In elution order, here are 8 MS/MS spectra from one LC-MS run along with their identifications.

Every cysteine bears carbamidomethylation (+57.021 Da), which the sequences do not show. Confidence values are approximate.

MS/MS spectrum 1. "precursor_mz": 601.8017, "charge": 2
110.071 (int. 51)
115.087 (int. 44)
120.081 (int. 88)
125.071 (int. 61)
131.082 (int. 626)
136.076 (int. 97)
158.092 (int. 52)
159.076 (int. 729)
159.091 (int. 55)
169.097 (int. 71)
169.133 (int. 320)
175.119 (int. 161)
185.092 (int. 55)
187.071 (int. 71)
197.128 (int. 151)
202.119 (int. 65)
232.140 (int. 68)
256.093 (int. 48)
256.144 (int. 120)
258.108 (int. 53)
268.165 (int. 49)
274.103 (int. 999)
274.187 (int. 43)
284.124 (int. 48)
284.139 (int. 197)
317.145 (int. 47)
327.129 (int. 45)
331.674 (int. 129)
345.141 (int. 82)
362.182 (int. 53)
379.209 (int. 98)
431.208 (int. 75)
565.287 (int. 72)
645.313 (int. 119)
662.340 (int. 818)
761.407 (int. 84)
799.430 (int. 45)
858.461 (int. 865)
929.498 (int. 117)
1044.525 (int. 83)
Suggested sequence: SADAPVPWFGR (99%)
Modified residues: none
Monoisotopic mass: 1201.5880 Da
Precursor error: +0.7 ppm
Bond coverage: 9 of 10
Protein: Uncharacterized protein (Synpcc7942_0013, Q31SC4)
Matched peaks:
110.071 (int. 51) = ?
115.087 (int. 44) = ?
120.081 (int. 88) = imm(F)
125.071 (int. 61) = ?
131.082 (int. 626) = a2
136.076 (int. 97) = ?
158.092 (int. 52) = y1-NH3
159.076 (int. 729) = b2
159.091 (int. 55) = imm(W)
169.097 (int. 71) = AP internal
169.133 (int. 320) = PV-CO internal
175.119 (int. 161) = y1
185.092 (int. 55) = ?
187.071 (int. 71) = AD internal
197.128 (int. 151) = PV internal
202.119 (int. 65) = ?
232.140 (int. 68) = y2
256.093 (int. 48) = b3-H2O
256.144 (int. 120) = PW-CO internal
258.108 (int. 53) = ADA internal
268.165 (int. 49) = APV internal
274.103 (int. 999) = b3
274.187 (int. 43) = ?
284.124 (int. 48) = DAP internal
284.139 (int. 197) = PW internal
317.145 (int. 47) = a4
327.129 (int. 45) = b4-H2O
331.674 (int. 129) = y5²⁺
345.141 (int. 82) = b4
362.182 (int. 53) = y3-NH3
379.209 (int. 98) = y3
431.208 (int. 75) = PWF internal
565.287 (int. 72) = y4
645.313 (int. 119) = y5-NH3
662.340 (int. 818) = y5
761.407 (int. 84) = y6
799.430 (int. 45) = ?
858.461 (int. 865) = y7
929.498 (int. 117) = y8
1044.525 (int. 83) = y9

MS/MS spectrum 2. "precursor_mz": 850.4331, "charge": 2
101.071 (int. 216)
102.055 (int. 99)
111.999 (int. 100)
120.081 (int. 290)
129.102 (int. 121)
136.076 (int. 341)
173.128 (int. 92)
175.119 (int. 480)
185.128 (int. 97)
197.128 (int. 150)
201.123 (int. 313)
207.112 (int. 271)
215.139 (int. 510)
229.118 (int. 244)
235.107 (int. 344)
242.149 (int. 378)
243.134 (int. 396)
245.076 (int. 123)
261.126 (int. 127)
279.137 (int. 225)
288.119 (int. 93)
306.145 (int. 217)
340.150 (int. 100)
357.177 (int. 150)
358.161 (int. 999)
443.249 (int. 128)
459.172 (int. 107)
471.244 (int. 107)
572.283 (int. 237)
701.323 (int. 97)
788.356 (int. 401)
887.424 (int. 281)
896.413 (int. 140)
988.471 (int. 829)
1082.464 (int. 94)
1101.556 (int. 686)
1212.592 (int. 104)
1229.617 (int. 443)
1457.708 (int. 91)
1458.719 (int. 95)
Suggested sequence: LEDLQLTVSEAYYR (99%)
Modified residues: none
Monoisotopic mass: 1698.8465 Da
Precursor error: +3.0 ppm
Bond coverage: 10 of 13
Matched peaks:
101.071 (int. 216) = imm(Q)
102.055 (int. 99) = imm(E)
111.999 (int. 100) = ?
120.081 (int. 290) = ?
129.102 (int. 121) = ?
136.076 (int. 341) = imm(Y)
173.128 (int. 92) = TV-CO internal
175.119 (int. 480) = y1
185.128 (int. 97) = ?
197.128 (int. 150) = ?
201.123 (int. 313) = TV internal
207.112 (int. 271) = AY-CO internal
215.139 (int. 510) = a2
229.118 (int. 244) = DL internal
235.107 (int. 344) = AY internal
242.149 (int. 378) = LQ internal
243.134 (int. 396) = b2
245.076 (int. 123) = ED internal
261.126 (int. 127) = ?
279.137 (int. 225) = ?
288.119 (int. 93) = SEA internal
306.145 (int. 217) = ?
340.150 (int. 100) = b3-H2O
357.177 (int. 150) = DLQ internal
358.161 (int. 999) = b3
443.249 (int. 128) = a4
459.172 (int. 107) = ?
471.244 (int. 107) = b4
572.283 (int. 237) = y4
701.323 (int. 97) = y5
788.356 (int. 401) = y6
887.424 (int. 281) = y7
896.413 (int. 140) = ?
988.471 (int. 829) = y8
1082.464 (int. 94) = ?
1101.556 (int. 686) = y9
1212.592 (int. 104) = y10-NH3
1229.617 (int. 443) = y10
1457.708 (int. 91) = ?
1458.719 (int. 95) = ?

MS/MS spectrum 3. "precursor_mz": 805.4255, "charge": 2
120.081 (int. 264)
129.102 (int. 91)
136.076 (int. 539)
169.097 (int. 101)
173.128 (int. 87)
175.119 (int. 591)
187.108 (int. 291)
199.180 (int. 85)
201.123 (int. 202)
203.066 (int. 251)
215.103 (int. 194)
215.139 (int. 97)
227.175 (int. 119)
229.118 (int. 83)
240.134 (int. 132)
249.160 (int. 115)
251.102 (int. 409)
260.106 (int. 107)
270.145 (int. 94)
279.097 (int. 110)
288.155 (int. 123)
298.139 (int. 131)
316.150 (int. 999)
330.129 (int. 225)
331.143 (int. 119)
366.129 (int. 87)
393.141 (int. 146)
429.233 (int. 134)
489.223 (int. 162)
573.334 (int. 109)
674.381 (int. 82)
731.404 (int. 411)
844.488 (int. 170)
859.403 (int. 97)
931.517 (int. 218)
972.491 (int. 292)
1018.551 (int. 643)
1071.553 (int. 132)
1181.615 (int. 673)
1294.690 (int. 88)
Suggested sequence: SDLLYSSLGTGLLDR (99%)
Modified residues: none
Monoisotopic mass: 1608.8359 Da
Precursor error: +0.3 ppm
Bond coverage: 10 of 14
Protein: DUF1400 domain-containing protein (Synpcc7942_2609, Q31JY0)
Matched peaks:
120.081 (int. 264) = ?
129.102 (int. 91) = ?
136.076 (int. 539) = imm(Y)
169.097 (int. 101) = ?
173.128 (int. 87) = SL-CO internal
175.119 (int. 591) = y1
187.108 (int. 291) = ?
199.180 (int. 85) = LL-CO internal
201.123 (int. 202) = SL internal
203.066 (int. 251) = b2
215.103 (int. 194) = ?
215.139 (int. 97) = ?
227.175 (int. 119) = LL internal
229.118 (int. 83) = DL internal
240.134 (int. 132) = ?
249.160 (int. 115) = ?
251.102 (int. 409) = YS internal
260.106 (int. 107) = ?
270.145 (int. 94) = ?
279.097 (int. 110) = ?
288.155 (int. 123) = a3
298.139 (int. 131) = b3-H2O
316.150 (int. 999) = b3
330.129 (int. 225) = ?
331.143 (int. 119) = ?
366.129 (int. 87) = ?
393.141 (int. 146) = ?
429.233 (int. 134) = b4
489.223 (int. 162) = ?
573.334 (int. 109) = y5
674.381 (int. 82) = y6
731.404 (int. 411) = y7
844.488 (int. 170) = y8
859.403 (int. 97) = ?
931.517 (int. 218) = y9
972.491 (int. 292) = ?
1018.551 (int. 643) = y10
1071.553 (int. 132) = ?
1181.615 (int. 673) = y11
1294.690 (int. 88) = y12

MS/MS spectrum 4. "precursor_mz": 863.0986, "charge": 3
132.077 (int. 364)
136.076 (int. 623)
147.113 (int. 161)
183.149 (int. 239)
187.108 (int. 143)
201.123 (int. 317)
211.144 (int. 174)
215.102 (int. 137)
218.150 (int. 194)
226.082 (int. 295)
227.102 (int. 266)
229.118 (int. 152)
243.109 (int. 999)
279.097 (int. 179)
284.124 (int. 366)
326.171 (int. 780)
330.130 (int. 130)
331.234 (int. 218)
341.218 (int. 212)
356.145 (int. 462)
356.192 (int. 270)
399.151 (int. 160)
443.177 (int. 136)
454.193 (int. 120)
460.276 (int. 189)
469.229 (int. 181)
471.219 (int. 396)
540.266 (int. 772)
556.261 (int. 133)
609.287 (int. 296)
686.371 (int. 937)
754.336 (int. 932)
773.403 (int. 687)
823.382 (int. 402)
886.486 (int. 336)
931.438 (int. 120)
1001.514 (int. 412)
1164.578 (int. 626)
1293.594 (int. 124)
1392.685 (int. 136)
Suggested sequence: NQIDLGEPLDVDIYDLSPEELAK picked at isotope +1 (99%)
Modified residues: none
Monoisotopic mass: 2585.2748 Da
Bond coverage: 13 of 22
Matched peaks:
132.077 (int. 364) = ?
136.076 (int. 623) = imm(Y)
147.113 (int. 161) = y1
183.149 (int. 239) = PL-CO internal
187.108 (int. 143) = DV-CO internal
201.123 (int. 317) = y2-NH3
211.144 (int. 174) = PL internal
215.102 (int. 137) = DV internal
218.150 (int. 194) = y2
226.082 (int. 295) = b2-NH3
227.102 (int. 266) = EP internal
229.118 (int. 152) = ID internal
243.109 (int. 999) = b2
279.097 (int. 179) = YD internal
284.124 (int. 366) = GEP internal
326.171 (int. 780) = PLD internal
330.130 (int. 130) = DVD internal
331.234 (int. 218) = y3
341.218 (int. 212) = ?
356.145 (int. 462) = PEE internal
356.192 (int. 270) = b3
399.151 (int. 160) = ?
443.177 (int. 136) = SPEE internal
454.193 (int. 120) = b4-NH3
460.276 (int. 189) = y4
469.229 (int. 181) = PEEL internal
471.219 (int. 396) = b4
540.266 (int. 772) = PLDVD internal
556.261 (int. 133) = ?
609.287 (int. 296) = ?
686.371 (int. 937) = y6
754.336 (int. 932) = ?
773.403 (int. 687) = y7
823.382 (int. 402) = ?
886.486 (int. 336) = y8
931.438 (int. 120) = ?
1001.514 (int. 412) = y9
1164.578 (int. 626) = y10
1293.594 (int. 124) = ?
1392.685 (int. 136) = y12

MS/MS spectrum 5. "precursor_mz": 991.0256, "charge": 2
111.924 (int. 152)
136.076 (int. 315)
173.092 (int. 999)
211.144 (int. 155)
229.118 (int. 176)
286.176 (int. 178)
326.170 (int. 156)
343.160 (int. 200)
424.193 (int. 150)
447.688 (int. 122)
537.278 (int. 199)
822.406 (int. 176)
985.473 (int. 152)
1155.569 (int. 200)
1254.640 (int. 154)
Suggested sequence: GTHQIGDIYLGVVENVLPG (90%)
Modified residues: none
Monoisotopic mass: 1980.0316 Da
Precursor error: +2.5 ppm
Bond coverage: 8 of 18
Matched peaks:
111.924 (int. 152) = ?
136.076 (int. 315) = imm(Y)
173.092 (int. 999) = y2
211.144 (int. 155) = LP internal
229.118 (int. 176) = DI internal
286.176 (int. 178) = y3
326.170 (int. 156) = ?
343.160 (int. 200) = VEN internal
424.193 (int. 150) = b4
447.688 (int. 122) = ?
537.278 (int. 199) = b5
822.406 (int. 176) = b8
985.473 (int. 152) = b9
1155.569 (int. 200) = b11
1254.640 (int. 154) = b12

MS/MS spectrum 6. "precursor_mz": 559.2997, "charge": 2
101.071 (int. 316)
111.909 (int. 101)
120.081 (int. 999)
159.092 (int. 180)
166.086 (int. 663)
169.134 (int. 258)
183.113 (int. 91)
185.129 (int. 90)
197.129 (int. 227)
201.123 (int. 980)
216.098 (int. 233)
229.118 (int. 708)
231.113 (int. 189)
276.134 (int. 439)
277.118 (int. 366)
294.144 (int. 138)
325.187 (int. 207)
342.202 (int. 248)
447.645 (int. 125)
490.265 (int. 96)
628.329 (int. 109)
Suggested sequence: DLLANTPVQF (99%)
Modified residues: none
Monoisotopic mass: 1116.5815 Da
Precursor error: +3.0 ppm
Bond coverage: 5 of 9
Protein: DhnA (SEB0018, Q935X8)
Matched peaks:
101.071 (int. 316) = imm(Q)
111.909 (int. 101) = ?
120.081 (int. 999) = imm(F)
159.092 (int. 180) = ?
166.086 (int. 663) = y1
169.134 (int. 258) = PV-CO internal
183.113 (int. 91) = ?
185.129 (int. 90) = LA internal
197.129 (int. 227) = PV internal
201.123 (int. 980) = a2
216.098 (int. 233) = NT internal
229.118 (int. 708) = b2
231.113 (int. 189) = ?
276.134 (int. 439) = y2-H2O
277.118 (int. 366) = y2-NH3
294.144 (int. 138) = y2
325.187 (int. 207) = PVQ internal
342.202 (int. 248) = b3
447.645 (int. 125) = ?
490.265 (int. 96) = y4
628.329 (int. 109) = b6

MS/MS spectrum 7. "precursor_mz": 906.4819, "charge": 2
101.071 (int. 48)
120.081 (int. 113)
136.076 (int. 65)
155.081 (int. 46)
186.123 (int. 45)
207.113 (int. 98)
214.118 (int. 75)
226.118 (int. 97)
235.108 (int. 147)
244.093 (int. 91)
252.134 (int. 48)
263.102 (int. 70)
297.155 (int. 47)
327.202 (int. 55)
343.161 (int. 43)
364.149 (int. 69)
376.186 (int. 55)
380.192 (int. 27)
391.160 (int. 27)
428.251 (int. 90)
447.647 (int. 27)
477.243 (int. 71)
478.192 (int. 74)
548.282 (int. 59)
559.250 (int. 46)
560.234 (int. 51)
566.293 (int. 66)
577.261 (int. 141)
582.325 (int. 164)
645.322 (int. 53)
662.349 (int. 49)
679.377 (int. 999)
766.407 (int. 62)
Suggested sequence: SFENVLVGISSPPGPQAL (90%)
Modified residues: none
Monoisotopic mass: 1810.9465 Da
Precursor error: +1.5 ppm
Bond coverage: 8 of 17
Protein: DUF1400 domain-containing protein (Synpcc7942_0391, Q31R96)
Matched peaks:
101.071 (int. 48) = imm(Q)
120.081 (int. 113) = imm(F)
136.076 (int. 65) = ?
155.081 (int. 46) = PG internal
186.123 (int. 45) = NV-CO internal
207.113 (int. 98) = a2
214.118 (int. 75) = NV internal
226.118 (int. 97) = PQ internal
235.108 (int. 147) = b2
244.093 (int. 91) = EN internal
252.134 (int. 48) = PPG internal
263.102 (int. 70) = ?
297.155 (int. 47) = PQA internal
327.202 (int. 55) = NVL internal
343.161 (int. 43) = ENV internal
364.149 (int. 69) = b3
376.186 (int. 55) = ?
380.192 (int. 27) = PGPQ internal
391.160 (int. 27) = FEN internal
428.251 (int. 90) = y4
447.647 (int. 27) = ?
477.243 (int. 71) = PPGPQ internal
478.192 (int. 74) = b4
548.282 (int. 59) = PPGPQA internal
559.250 (int. 46) = b5-H2O
560.234 (int. 51) = b5-NH3
566.293 (int. 66) = ?
577.261 (int. 141) = b5
582.325 (int. 164) = y6
645.322 (int. 53) = ?
662.349 (int. 49) = y7-NH3
679.377 (int. 999) = y7
766.407 (int. 62) = y8

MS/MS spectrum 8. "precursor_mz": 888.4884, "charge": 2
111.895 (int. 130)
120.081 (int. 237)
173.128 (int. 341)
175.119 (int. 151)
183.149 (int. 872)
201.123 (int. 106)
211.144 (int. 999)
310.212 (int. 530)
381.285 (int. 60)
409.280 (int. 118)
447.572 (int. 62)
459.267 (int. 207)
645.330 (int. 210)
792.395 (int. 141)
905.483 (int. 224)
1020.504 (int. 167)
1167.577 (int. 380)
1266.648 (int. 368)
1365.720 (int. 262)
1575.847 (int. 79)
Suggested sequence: SIPIVVFDLFGEGNIR (99%)
Modified residues: none
Monoisotopic mass: 1774.9618 Da
Precursor error: +0.3 ppm
Bond coverage: 10 of 15
Protein: Uridylate kinase (pyrH, Q31QY1)
Matched peaks:
111.895 (int. 130) = ?
120.081 (int. 237) = imm(F)
173.128 (int. 341) = a2
175.119 (int. 151) = y1
183.149 (int. 872) = IP-CO internal
201.123 (int. 106) = b2
211.144 (int. 999) = IP internal
310.212 (int. 530) = PIV internal
381.285 (int. 60) = ?
409.280 (int. 118) = PIVV internal
447.572 (int. 62) = ?
459.267 (int. 207) = y4
645.330 (int. 210) = y6
792.395 (int. 141) = y7
905.483 (int. 224) = y8
1020.504 (int. 167) = y9
1167.577 (int. 380) = y10
1266.648 (int. 368) = y11
1365.720 (int. 262) = y12
1575.847 (int. 79) = y14

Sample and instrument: Sample species: Synechococcus elongatus PCC 7942 = FACHB-805. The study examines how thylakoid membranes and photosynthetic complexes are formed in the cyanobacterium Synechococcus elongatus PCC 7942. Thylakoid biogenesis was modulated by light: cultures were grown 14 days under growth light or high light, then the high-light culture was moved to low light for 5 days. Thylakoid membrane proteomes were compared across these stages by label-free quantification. Isolated thylakoid membranes digested in-solution with trypsin (Rapigest, ammonium bicarbonate), C18 StageTip desalting; nanoLC-MS/MS on a Q Exactive in data-dependent top-10 mode; label-free quantification in Progenesis QI. Sample details: strain: PCC 7942; material: isolated thylakoid membranes; genotype: wild type; medium: BG11; treatment: growth light (40 µmol photons m-2 s-1); time: 14 days. For digestion, trypsin was used. Tandem mass spectra were obtained on Q Exactive.